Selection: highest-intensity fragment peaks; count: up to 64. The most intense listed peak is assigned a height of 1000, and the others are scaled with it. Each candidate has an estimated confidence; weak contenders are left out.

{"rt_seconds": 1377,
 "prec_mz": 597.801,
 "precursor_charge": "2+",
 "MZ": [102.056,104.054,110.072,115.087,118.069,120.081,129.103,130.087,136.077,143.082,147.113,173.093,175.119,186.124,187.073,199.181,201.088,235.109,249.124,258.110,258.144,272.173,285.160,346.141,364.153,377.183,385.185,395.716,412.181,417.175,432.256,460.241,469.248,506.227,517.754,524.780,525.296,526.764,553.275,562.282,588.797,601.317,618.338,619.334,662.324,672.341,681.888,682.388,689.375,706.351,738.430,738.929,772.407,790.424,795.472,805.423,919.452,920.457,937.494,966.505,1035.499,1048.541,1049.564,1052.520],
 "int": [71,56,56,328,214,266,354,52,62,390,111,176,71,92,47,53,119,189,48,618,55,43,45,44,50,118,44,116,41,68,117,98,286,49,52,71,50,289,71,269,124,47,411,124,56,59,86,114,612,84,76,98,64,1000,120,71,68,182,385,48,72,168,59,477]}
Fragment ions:
ion	m/z
y_6	790.42
b_3	258.11
y_5	689.38
y_8	1052.52
y_4	618.34
b_2	143.08
y_7	937.49
y_1-H2O	129.10
a_2	115.09
y_8²⁺	526.76
y_7²⁺	469.25
y_9²⁺	562.28
F immonium	120.08
int(TA)	173.09
precursor-H2O²⁺	588.80
y_3	432.26
y_6²⁺	395.72
y_1	147.11
y_7-H2O²⁺	460.24
y_8-NH3	1035.50
E immonium	102.06
y_9-H2O²⁺	553.28
b_8	919.45
y_6-H2O	772.41
y_2-H2O	258.14
y_8-H2O²⁺	517.75
y_1-NH3	130.09
int(DFT)	364.15
b_5	506.23
int(FT)	249.12
y_4-NH3	601.32
int(AD)	187.07
int(DFT-H2O)	346.14
Call: AADFTAWREK
Chance of being right: 0.99
Mods: none | Molecular formula: C54H79N15O16 | Intensity explained: 72% | Bond coverage: 9 of 9 | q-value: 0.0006 | Specificity: one end was not made by the enzyme | Stretches of unproven order: none

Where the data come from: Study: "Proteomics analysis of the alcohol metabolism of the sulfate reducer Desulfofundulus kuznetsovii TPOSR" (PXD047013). The sample is from Desulfofundulus sp. TPOSR. Proteolysis was carried out with trypsin. These are HCD spectra acquired on Orbitrap Exploris 480.